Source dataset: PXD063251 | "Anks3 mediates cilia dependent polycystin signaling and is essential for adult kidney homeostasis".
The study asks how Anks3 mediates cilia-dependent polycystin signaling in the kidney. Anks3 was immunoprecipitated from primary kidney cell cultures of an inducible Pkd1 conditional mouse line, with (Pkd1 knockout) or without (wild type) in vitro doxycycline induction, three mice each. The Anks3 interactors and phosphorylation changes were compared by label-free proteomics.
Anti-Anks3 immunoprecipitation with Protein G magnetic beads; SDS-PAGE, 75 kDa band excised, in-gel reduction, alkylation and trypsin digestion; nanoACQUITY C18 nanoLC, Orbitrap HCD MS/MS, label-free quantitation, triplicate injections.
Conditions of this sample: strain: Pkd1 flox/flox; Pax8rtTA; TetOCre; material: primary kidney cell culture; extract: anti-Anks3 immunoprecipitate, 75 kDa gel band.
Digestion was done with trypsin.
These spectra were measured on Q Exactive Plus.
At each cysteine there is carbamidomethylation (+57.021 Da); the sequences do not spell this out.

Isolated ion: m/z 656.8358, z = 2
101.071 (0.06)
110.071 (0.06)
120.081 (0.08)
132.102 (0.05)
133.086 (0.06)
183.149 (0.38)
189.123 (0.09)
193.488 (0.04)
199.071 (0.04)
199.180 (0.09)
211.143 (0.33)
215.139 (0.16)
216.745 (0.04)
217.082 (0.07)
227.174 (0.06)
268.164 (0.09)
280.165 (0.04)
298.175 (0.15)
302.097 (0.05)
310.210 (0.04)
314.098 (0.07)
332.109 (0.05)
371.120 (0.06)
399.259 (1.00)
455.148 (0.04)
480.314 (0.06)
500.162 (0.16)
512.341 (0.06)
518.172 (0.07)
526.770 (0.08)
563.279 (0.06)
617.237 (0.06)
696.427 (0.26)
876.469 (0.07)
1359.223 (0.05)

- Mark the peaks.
  y1 +L = 132.102, y2 +G = 189.123, y4 +PL = 399.259, y5 +L = 512.341, y7 +PS = 696.427, b3 +ADD = 302.097, b5 +SE = 518.172, b6 +V = 617.237, b4-H2O = 371.120, b5-H2O = 500.162, int. LP-CO = 183.149, int. SE-H2O = 199.071, int. LP = 211.143, int. SE = 217.082, int. PLG = 268.164, int. PSL-H2O = 280.165, int. PSL = 298.175, int. DSE-H2O = 314.098, int. DSE = 332.109

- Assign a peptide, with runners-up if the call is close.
  1. ADDSEVPSLPLGL (99%)